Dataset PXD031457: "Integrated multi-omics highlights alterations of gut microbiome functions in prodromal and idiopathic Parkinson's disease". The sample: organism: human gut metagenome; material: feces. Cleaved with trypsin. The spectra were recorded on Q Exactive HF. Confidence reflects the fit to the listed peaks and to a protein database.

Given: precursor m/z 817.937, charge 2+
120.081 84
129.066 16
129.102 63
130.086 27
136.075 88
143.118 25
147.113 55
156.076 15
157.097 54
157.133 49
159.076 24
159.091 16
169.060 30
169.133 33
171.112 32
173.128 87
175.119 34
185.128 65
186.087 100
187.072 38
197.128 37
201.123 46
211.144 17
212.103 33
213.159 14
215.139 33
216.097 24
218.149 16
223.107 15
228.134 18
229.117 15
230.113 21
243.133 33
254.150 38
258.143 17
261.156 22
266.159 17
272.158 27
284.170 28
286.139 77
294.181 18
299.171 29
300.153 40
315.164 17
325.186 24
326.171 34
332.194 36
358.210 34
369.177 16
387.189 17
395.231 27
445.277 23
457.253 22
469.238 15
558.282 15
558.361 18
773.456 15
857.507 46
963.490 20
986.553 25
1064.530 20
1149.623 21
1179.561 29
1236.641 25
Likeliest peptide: VGELSYEGLELINAK [99%]
Modified residues: none | Chemical formula: C73H119N17O25 | Share of listed intensity explained: 36% | Bonds covered: 11 of 14 | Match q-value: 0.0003 | Measured neutral mass: 1633.859 Da | Stretches of unproven order: V1-G2, G8-E10
Assignments: 129.10: a2; 130.09: y1-NH3; 136.08: imm(Y); 147.11: y1; 157.10: b2; 201.12: y2-NH3; 218.15: y2; 258.14: a3; 286.14: b3; 299.17: int INA; 300.15: int GEL; 315.16: y3-NH3; 332.19: y3; 387.19: int GELS; 445.28: y4; 558.36: y5; 857.51: y8; 986.55: y9; 1149.62: y10; 1236.64: y11
Probable co-eluting peptide: LASALDYETLYTFK (2+, m/z 817.92): 185.13: b2; 272.16: b3; 294.18: y2; 395.23: y3; 1064.53: y8; 1179.56: y9